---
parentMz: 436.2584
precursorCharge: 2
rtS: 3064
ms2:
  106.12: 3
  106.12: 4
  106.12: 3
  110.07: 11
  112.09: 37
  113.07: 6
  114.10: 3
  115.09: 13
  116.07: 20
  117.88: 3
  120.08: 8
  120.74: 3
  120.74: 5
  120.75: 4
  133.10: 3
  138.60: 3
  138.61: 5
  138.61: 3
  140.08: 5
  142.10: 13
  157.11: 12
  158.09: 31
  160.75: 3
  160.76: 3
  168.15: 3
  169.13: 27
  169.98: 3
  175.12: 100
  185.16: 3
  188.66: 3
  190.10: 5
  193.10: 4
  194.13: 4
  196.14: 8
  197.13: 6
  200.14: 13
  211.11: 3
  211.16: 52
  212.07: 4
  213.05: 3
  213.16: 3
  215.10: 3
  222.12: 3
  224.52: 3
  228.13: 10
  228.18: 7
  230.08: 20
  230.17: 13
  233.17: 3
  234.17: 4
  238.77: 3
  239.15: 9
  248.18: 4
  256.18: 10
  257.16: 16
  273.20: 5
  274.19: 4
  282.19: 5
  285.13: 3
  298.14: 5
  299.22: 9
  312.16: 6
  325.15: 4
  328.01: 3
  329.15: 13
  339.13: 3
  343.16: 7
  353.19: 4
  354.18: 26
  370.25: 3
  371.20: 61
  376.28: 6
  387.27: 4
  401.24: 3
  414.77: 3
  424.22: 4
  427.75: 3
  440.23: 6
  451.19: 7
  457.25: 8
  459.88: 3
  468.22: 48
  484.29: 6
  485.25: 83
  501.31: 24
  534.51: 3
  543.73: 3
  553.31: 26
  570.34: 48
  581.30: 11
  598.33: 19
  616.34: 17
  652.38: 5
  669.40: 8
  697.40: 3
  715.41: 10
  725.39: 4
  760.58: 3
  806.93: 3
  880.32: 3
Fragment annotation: {"175.12": "y1 +R", "274.19": "y2 +V", "387.27": "y3 +L", "501.31": "y4 +N", "616.34": "y5 +D", "715.41": "y6 +V", "256.18": "b2 +RV", "371.20": "b3 +D", "485.25": "b4 +N", "598.33": "b5 +L", "697.40": "b6 +V", "157.11": "y1-18", "158.09": "y1-17", "257.16": "y2-17", "370.25": "y3-17", "484.29": "y4-17", "239.15": "b2-17", "353.19": "b3-18", "354.18": "b3-17", "468.22": "b4-17", "581.30": "b5-17", "228.18": "a2", "457.25": "a4", "570.34": "a5", "669.40": "a6", "427.75": "prec-17^2", "185.16": "internal LV-28", "200.14": "internal NL-28", "213.16": "internal LV", "215.10": "internal VD", "228.13": "internal NL", "230.08": "internal DN", "329.15": "internal VDN", "343.16": "internal DNL", "112.09": "R-17 immonium"}
Sequence: RVDNLVR - high
Chemical formula: C36H66N14O11 | Cleavages seen: 6 of 6 | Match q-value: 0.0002

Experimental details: The sample was obtained from Drosophila melanogaster. The sample: material: whole embryos; time: 3-5 h after egg laying (post-MZT); extract: iPOND streptavidin pull-down of EdU-labelled nascent chromatin; multiplexed conditions: EdU pulse and thymidine chase replicates. The sample was digested using trypsin. Fragmentation was done with HCD.